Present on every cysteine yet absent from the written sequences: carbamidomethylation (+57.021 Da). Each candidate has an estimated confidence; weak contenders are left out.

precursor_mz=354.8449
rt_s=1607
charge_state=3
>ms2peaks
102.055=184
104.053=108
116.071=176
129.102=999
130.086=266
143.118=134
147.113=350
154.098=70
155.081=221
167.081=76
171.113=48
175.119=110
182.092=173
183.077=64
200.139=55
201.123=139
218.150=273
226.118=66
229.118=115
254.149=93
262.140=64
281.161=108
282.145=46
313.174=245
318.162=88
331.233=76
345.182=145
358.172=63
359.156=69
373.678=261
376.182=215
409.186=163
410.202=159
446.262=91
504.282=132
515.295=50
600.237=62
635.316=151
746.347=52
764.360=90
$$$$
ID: QAVEMKNDK, 99%
Backbone bonds with an ion: 6 of 8
Organism: Homo sapiens
Order not fixed by the main ion series: Q1-V3
Fragment assignments:
y1+: 147.113
y2+: 262.140
y3+: 376.182
y4+: 504.282
y5+: 635.316
y5++: 318.162
y6+: 764.360
y1-H2O+: 129.102
y1-NH3+: 130.086
y3-H2O+: 358.172
y3-NH3+: 359.156
y6-H2O+: 746.347
y6-H2O++: 373.678
b2-H2O+: 182.092
b2-NH3+: 183.077
b3-H2O+: 281.161
b3-NH3+: 282.145
b4-H2O+: 410.202
internal-AV-CO: 143.118
internal-AV: 171.113
internal-VE-CO: 201.123
internal-VE: 229.118
immonium E: 102.055
immonium M: 104.053

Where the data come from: Sampled organism(s): Homo sapiens. Experimental condition: material: cell line; strain: PEO4. The proteins were cleaved with trypsin. Fragmentation method: HCD.